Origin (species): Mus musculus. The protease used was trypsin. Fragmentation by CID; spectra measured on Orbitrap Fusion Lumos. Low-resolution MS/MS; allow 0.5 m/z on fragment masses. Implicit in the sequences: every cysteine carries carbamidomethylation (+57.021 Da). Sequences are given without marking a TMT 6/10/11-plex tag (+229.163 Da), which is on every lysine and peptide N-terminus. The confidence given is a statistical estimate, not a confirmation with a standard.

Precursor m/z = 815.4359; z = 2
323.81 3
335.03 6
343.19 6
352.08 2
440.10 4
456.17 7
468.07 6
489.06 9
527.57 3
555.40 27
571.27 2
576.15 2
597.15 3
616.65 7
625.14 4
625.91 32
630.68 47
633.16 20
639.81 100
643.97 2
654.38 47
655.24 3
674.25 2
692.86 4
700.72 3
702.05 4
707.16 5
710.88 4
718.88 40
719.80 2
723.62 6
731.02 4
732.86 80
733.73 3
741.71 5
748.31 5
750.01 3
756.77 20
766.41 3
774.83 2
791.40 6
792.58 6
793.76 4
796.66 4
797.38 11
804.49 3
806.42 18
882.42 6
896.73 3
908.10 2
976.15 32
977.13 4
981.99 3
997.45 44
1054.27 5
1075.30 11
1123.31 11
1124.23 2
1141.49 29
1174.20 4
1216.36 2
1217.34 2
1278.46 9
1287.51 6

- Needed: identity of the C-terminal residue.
  Phenylalanine [F].

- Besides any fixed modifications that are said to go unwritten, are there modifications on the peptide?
  No, none.

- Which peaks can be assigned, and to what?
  {"352.08": "y2 +WF", "489.06": "y3 +H", "576.15": "y4 +S", "633.16": "y5 +G", "440.10": "y7++ +MD", "976.15": "y8 +P", "1075.30": "y9 +V", "1287.51": "y11 +LV", "343.19": "b1 +L", "456.17": "b2 +L", "555.40": "b3 +V", "654.38": "b4 +V", "882.42": "b6 +PM", "997.45": "b7 +D", "1141.49": "b9 +GS", "1278.46": "b10 +H", "639.81": "b10++", "732.86": "b11++ +W", "335.03": "y2-NH3", "806.42": "prec-H2O++", "655.24": "b4 isotope", "977.13": "y8 isotope"}

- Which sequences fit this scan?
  {"LLVVPMDGSHWF": "99%"}